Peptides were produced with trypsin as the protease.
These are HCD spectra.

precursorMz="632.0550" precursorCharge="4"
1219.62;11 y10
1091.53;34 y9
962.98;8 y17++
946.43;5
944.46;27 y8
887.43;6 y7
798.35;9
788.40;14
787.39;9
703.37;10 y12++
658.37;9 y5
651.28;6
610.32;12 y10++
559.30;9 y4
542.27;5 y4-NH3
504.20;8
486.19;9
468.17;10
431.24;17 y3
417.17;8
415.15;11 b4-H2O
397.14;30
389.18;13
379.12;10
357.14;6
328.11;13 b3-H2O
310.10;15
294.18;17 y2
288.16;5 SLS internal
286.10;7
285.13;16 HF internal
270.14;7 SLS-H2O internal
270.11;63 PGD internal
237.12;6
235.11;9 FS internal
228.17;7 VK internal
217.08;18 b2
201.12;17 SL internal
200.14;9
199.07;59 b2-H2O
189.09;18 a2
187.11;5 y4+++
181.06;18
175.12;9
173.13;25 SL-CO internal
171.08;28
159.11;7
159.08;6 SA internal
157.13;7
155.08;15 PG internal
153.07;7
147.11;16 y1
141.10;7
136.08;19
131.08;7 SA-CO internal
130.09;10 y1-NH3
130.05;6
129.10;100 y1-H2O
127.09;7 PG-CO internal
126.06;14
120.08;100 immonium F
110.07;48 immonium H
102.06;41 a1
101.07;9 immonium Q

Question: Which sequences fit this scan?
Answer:
  ESESAPGDFSLSVKFGNDVQHFK, 99%